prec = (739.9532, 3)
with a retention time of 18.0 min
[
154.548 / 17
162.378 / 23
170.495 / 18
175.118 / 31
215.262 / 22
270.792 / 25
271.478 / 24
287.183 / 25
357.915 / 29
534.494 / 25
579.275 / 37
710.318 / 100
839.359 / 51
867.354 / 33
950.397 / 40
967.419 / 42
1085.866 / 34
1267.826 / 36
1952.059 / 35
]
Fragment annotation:
175.118: y1 +R
579.275: y5
710.318: y6 +M
839.359: y7 +E
967.419: y8 +Q
950.397: y8-NH3
Peptide: NTLMHSC[Carbamidomethyl]SC[Carbamidomethyl]C[Carbamidomethyl]QEMSTSER (90%)
Modifications: carbamidomethylation on C7, carbamidomethylation on C9 and carbamidomethylation on C10; Theoretical neutral mass: 2216.8377 Da; Cleavages seen: 5 of 17; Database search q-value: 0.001; Neutral mass: 2216.838 Da; Order not fixed by the main ion series: N1-C10, S14-E17

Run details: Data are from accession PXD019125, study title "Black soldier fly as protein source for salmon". Origin (species): Salmo salar. Skin mucus soluble protein (20 µg in PBS, pH 8 with ammonium bicarbonate) digested with trypsin overnight; nanoLC (Ultimate 3000) coupled to Q Exactive LC-MS/MS; MaxQuant label-free (MaxLFQ) quantification against salmon proteome. Recorded for this sample: material: skin mucus; time: 7 weeks of feeding. Digested with trypsin. These are HCD spectra acquired on Q Exactive.